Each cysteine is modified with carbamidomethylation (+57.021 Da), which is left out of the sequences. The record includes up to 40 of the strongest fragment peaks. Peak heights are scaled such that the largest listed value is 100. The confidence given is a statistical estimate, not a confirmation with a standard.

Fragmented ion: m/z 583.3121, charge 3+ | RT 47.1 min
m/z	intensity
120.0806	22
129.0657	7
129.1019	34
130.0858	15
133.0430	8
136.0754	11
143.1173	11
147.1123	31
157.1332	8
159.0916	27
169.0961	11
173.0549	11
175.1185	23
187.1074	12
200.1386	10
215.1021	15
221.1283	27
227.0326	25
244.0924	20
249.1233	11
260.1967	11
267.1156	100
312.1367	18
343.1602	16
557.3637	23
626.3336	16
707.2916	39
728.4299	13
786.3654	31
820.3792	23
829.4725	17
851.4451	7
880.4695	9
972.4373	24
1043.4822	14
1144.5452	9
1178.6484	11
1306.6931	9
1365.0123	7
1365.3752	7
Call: VDQVQDIVTGNPTVIK plus a sodium ion in place of a proton (+21.982 Da), site not determined (90%)
Species: Homo sapiens
Interpreted peaks:
y1: 147.1123
y2: 260.1967
y5: 557.3637
y7: 728.4299
y8: 829.4725
y12: 1306.6931
b2: 215.1021
b3: 343.1602
b6: 707.2916
b7: 820.3792
y1-H2O: 129.1019
y1-NH3: 130.0858
a2: 187.1074

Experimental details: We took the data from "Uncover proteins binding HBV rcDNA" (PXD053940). The sample was sourced from Homo sapiens. Conditions of this sample: strain: HepG2-NTCP-K7; material: cell extract; time: 5 min; extract: streptavidin bead pull-down, urea elution. The proteins had been digested by trypsin. Instrument: Orbitrap Exploris 480; fragmentation: HCD.